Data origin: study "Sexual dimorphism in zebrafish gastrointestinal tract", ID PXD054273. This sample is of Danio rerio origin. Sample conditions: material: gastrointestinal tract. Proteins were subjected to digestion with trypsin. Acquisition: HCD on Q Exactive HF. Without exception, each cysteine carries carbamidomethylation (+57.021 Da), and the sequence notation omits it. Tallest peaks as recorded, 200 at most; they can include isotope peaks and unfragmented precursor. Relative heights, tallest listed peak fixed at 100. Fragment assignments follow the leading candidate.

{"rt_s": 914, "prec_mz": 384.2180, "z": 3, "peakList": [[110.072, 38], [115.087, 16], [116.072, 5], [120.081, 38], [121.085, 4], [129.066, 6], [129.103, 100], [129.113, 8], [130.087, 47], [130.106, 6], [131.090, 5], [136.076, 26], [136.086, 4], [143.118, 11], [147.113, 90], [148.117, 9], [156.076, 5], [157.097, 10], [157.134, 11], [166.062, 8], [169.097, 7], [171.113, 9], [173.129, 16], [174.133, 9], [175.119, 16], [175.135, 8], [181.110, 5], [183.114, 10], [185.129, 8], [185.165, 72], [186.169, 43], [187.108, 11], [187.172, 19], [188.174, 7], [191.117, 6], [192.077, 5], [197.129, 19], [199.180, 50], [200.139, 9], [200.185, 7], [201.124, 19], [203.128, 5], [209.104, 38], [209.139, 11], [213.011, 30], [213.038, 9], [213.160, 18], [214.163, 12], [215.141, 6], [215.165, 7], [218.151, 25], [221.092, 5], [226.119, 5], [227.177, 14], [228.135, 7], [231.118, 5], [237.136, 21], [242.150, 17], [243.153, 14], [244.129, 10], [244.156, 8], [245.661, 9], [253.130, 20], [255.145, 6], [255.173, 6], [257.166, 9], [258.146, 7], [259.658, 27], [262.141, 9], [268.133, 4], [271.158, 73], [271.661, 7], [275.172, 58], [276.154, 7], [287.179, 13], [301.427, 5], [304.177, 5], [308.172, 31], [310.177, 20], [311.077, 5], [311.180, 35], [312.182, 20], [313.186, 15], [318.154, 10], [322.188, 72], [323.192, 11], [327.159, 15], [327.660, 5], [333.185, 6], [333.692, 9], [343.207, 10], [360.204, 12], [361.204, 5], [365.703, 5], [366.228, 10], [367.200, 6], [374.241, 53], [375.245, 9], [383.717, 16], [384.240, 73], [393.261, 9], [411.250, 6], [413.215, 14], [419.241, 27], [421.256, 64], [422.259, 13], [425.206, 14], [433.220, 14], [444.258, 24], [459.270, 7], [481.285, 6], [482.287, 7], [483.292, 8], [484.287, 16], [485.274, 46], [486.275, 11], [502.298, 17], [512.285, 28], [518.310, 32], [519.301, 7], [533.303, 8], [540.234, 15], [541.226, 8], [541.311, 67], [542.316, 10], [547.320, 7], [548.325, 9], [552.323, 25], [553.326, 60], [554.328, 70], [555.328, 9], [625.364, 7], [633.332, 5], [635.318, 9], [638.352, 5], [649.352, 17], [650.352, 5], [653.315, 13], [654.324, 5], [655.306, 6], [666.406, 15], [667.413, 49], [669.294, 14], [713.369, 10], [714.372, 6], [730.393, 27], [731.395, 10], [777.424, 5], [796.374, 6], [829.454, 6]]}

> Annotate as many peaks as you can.
110.072: imm. H, 129.103: y1-H2O, 130.087: y1-NH3, 130.106: y1-H2O 13C, 131.090: y1-NH3 13C, 147.113: y1, 148.117: y1 13C, 157.134: a2, 185.129: b2, 200.139: y2-H2O, 201.124: y2-NH3, 218.151: y2, 228.135: VGA internal, 258.146: y3-NH3, 259.658: b5^2+, 275.172: y3, 304.177: b3-H2O, 308.172: AHV internal, 322.188: b3, 323.192: b3 13C, 365.703: y7^2+, 374.241: y4, 375.245: y4 13C, 393.261: a4, 421.256: b4, 422.259: b4 13C, 485.274: y5-NH3, 486.275: y5-NH3 13C, 502.298: y5, 518.310: b5, 649.352: b6, 650.352: b6 13C, 713.369: y7-NH3, 714.372: y7-NH3 13C, 730.393: y7, 731.395: y7 13C, 829.454: y8

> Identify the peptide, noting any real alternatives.
IAHVPMQVGAK (almost certain)

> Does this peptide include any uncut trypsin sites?
Missed cleavages: none.

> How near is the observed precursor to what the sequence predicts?
Taking 384.2182 as the calculated m/z, the error equals -0.6 ppm.